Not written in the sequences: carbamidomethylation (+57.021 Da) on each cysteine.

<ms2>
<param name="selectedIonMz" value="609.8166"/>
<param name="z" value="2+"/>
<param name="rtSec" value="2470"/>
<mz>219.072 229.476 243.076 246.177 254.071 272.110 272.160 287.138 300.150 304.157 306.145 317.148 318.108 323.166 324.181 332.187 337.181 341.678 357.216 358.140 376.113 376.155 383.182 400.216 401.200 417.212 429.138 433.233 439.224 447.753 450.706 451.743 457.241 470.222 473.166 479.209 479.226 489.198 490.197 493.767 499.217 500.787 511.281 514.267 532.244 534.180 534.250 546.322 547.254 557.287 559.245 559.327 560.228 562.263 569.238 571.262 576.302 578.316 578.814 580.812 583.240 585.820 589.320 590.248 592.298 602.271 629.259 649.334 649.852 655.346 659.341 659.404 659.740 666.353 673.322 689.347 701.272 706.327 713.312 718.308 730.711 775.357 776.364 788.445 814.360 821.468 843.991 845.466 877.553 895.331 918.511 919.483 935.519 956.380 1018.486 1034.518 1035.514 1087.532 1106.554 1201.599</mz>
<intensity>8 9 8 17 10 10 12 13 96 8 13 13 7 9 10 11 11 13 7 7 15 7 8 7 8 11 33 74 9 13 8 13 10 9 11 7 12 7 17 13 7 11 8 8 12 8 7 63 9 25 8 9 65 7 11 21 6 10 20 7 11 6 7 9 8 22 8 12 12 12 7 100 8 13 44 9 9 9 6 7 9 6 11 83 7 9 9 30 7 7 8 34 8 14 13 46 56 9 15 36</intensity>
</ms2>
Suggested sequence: IADMELITGQK
Match confidence: 99%
PTMs: none | Chemical formula: C52H91N13O18S | Theoretical neutral mass: 1217.6326 Da | Intensity explained: 45% | Backbone bonds with an ion: 7 of 10 | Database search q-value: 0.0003 | Termini: one end was not made by the enzyme | Order taken from the database: I1-A2, G9-K11
Assignments: a3 = 272.160 | b3 = 300.150 | internal ADM = 318.108 | y3 = 332.187 | internal DME = 376.113 | internal ITGQ = 400.216 | y4 = 433.233 | y8-17^2+ = 451.743 | internal DMEL = 489.198 | y5 = 546.322 | b5 = 560.228 | y6 = 659.404 | b6 = 673.322 | y7 = 788.445 | y8 = 919.483 | y9 = 1034.518 | y9 isotope = 1035.514 | y10-18 = 1087.532

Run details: The digest was prepared with trypsin.